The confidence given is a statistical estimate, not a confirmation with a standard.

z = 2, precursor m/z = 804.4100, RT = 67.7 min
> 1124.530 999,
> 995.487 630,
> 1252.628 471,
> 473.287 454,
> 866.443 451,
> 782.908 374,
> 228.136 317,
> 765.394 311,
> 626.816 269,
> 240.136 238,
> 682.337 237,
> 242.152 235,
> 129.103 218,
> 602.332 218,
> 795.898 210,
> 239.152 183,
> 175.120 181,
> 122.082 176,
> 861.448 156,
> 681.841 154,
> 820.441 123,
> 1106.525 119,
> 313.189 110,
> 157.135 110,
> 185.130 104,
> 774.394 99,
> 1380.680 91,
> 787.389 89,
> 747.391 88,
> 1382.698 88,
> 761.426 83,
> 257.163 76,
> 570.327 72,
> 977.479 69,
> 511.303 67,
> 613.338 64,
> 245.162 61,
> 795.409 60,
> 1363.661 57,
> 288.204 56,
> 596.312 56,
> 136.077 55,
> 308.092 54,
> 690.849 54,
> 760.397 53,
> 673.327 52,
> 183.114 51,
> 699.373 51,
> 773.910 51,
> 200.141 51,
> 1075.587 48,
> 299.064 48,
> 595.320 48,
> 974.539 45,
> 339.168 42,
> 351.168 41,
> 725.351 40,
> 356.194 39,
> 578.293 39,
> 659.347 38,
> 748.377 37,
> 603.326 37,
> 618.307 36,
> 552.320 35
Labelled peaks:
- imm Y, 136.08
- y_1, 175.12
- a_2, 200.14
- b_2, 228.14
- LQ internal, 242.15
- QK internal, 257.16
- y_2, 288.20
- b_3-NH3, 339.17
- b_3, 356.19
- y_4, 473.29
- b_5-H2O, 595.32
- b_5-NH3, 596.31
- y_5, 602.33
- b_5, 613.34
- y_10-NH3++, 618.31
- y_10++, 626.82
- y_11-H2O++, 681.84
- y_11-NH3++, 682.34
- y_11++, 690.85
- b_6-NH3, 725.35
- y_12++, 747.39
- y_6, 765.39
- precursor-H2O++, 795.41
- precursor-NH3++, 795.90
- y_7, 866.44
- y_8-H2O, 977.48
- y_8, 995.49
- y_9-H2O, 1106.53
- y_9, 1124.53
- y_10, 1252.63
- y_11-NH3, 1363.66
- y_11, 1380.68
Plausible peptides:
#1 (+43.01)-ALQKEETYEGQIR | 0.85
Formula: C68H110N20O25
Monoisotopic mass: 1606.7951 Da
Mass error: +6.4 ppm
Share of listed intensity explained: 67%
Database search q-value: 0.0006
Protein: Putative tropomyosin (A0A4D5RAX6)

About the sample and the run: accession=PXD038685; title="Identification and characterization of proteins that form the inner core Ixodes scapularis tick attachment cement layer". The study covers Ixodes scapularis and Oryctolagus cuniculus. Experimental condition: extract: urea protein extract, trypsin digest. Enzyme: trypsin. Instrument used: Q Exactive HF.